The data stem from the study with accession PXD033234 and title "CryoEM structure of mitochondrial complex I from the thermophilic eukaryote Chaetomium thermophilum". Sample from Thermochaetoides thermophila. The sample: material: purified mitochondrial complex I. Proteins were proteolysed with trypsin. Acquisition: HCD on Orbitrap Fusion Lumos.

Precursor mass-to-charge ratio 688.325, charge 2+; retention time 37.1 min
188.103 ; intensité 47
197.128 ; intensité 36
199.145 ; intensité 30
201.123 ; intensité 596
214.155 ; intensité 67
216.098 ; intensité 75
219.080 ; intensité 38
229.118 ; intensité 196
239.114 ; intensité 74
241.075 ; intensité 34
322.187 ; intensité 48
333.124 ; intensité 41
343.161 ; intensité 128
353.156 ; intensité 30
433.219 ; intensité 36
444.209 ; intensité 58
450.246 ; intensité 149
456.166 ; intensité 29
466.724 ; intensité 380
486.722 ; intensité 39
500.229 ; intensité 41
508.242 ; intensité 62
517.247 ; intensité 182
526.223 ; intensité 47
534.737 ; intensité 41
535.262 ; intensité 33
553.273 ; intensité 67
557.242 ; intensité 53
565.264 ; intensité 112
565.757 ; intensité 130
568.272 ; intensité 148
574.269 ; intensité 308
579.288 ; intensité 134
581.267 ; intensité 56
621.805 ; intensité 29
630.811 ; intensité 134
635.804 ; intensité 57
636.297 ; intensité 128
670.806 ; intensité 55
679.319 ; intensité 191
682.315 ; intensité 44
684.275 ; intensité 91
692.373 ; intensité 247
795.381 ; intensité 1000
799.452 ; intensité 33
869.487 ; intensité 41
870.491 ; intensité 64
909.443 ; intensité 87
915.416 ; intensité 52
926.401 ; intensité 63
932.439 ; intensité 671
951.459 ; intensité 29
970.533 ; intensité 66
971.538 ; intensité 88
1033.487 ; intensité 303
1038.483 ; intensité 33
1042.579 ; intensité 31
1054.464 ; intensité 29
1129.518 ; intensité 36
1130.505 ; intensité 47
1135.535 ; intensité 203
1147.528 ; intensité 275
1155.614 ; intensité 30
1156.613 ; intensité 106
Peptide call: DINTHCLEQFR [99%]
PTMs: none; Formula: C58H90N18O19S; Theoretical neutral mass: 1374.6350 Da; Cleavages seen: 9 of 10; Source protein: NADH-ubiquinone oxidoreductase (CTHT_0010950, G0S0R3); Location: 86-96; Observed mass: 1374.635 Da; Residues the ladder does not order: F10-R11
Peak labels:
188.103 ; intensité 47 [int. NT-CO]
197.128 ; intensité 36 [?]
199.145 ; intensité 30 [?]
201.123 ; intensité 596 [a2]
214.155 ; intensité 67 [?]
216.098 ; intensité 75 [int. NT]
219.080 ; intensité 38 [?]
229.118 ; intensité 196 [b2]
239.114 ; intensité 74 [int. TH]
241.075 ; intensité 34 [int. HC]
322.187 ; intensité 48 [y2]
333.124 ; intensité 41 [?]
343.161 ; intensité 128 [b3]
353.156 ; intensité 30 [int. NTH]
433.219 ; intensité 36 [y3-NH3]
444.209 ; intensité 58 [b4]
450.246 ; intensité 149 [y3]
456.166 ; intensité 29 [int. NTHC]
466.724 ; intensité 380 [y7++]
486.722 ; intensité 39 [?]
500.229 ; intensité 41 [?]
508.242 ; intensité 62 [y8-H2O++]
517.247 ; intensité 182 [y8++]
526.223 ; intensité 47 [?]
534.737 ; intensité 41 [?]
535.262 ; intensité 33 [?]
553.273 ; intensité 67 [a5]
557.242 ; intensité 53 [?]
565.264 ; intensité 112 [y9-H2O++]
565.757 ; intensité 130 [y9-NH3++]
568.272 ; intensité 148 [?]
574.269 ; intensité 308 [y9++]
579.288 ; intensité 134 [y4]
581.267 ; intensité 56 [b5]
621.805 ; intensité 29 [y10-H2O++]
630.811 ; intensité 134 [y10++]
635.804 ; intensité 57 [?]
636.297 ; intensité 128 [?]
670.806 ; intensité 55 [?]
679.319 ; intensité 191 [parent-H2O++]
682.315 ; intensité 44 [?]
684.275 ; intensité 91 [b6]
692.373 ; intensité 247 [y5]
795.381 ; intensité 1000 [y6]
799.452 ; intensité 33 [?]
869.487 ; intensité 41 [?]
870.491 ; intensité 64 [?]
909.443 ; intensité 87 [?]
915.416 ; intensité 52 [y7-NH3]
926.401 ; intensité 63 [b8]
932.439 ; intensité 671 [y7]
951.459 ; intensité 29 [?]
970.533 ; intensité 66 [?]
971.538 ; intensité 88 [?]
1033.487 ; intensité 303 [y8]
1038.483 ; intensité 33 [?]
1042.579 ; intensité 31 [?]
1054.464 ; intensité 29 [b9]
1129.518 ; intensité 36 [y9-H2O]
1130.505 ; intensité 47 [y9-NH3]
1135.535 ; intensité 203 [?]
1147.528 ; intensité 275 [y9]
1155.614 ; intensité 30 [?]
1156.613 ; intensité 106 [?]